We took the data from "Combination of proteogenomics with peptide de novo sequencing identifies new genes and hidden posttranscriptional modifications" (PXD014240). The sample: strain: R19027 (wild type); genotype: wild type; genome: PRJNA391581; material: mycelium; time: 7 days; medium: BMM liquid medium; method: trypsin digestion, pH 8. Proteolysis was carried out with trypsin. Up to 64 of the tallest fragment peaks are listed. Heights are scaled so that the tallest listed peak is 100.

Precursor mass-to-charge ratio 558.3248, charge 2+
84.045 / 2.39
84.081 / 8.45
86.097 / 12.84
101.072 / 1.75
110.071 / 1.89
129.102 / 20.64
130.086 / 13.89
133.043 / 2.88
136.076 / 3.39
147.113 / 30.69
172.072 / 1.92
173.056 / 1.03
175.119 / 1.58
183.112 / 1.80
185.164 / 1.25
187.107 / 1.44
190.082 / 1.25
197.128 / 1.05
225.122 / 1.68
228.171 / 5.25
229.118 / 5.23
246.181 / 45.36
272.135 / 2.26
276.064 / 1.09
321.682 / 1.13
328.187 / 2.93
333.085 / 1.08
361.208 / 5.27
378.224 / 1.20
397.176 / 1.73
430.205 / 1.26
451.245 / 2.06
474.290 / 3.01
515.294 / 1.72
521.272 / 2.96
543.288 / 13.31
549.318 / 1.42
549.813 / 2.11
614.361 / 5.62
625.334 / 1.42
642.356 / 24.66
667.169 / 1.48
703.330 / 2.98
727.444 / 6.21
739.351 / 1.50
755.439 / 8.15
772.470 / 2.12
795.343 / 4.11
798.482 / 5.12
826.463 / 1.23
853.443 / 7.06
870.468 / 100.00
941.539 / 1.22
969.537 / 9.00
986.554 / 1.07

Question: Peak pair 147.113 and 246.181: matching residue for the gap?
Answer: Observed difference: 99.068. Matching residue: valine (V). Residue mass: 99.068.

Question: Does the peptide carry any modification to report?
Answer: No, there is none to report.

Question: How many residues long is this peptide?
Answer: 10 residues in total.

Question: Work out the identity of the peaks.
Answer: {"870.468": "b8", "246.181": "y2", "147.113": "y1", "642.356": "b6", "129.102": "y1-H2O", "130.086": "y1-NH3", "543.288": "b5", "86.097": "immonium L/I", "969.537": "b9", "84.081": "immonium K-NH3", "755.439": "b7", "853.443": "b8-NH3", "727.444": "a7", "614.361": "a6", "361.208": "y3", "228.171": "y2-H2O", "229.118": "int(LD)", "474.290": "y4", "328.187": "int(VLD)", "272.135": "b2", "549.813": "p-NH3^2", "515.294": "a5", "625.334": "b6-NH3", "549.318": "p-H2O^2", "430.205": "b4", "941.539": "y9-H2O", "378.224": "b7^2", "321.682": "b6^2"}

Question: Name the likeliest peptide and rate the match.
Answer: RDTGLVLDVK 0.99

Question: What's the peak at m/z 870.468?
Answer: m/z 870.468 is identified as b8, representing the first 8 residues (RDTGLVLD), charge 1+.

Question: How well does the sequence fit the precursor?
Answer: Calculation gives m/z 558.3246, hence an error of +0.4 ppm.

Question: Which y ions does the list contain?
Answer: y1, y2, y3 and y4.

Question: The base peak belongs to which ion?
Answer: What appears at m/z 870.468 is b8, namely the first 8 residues (RDTGLVLD), charge 1+.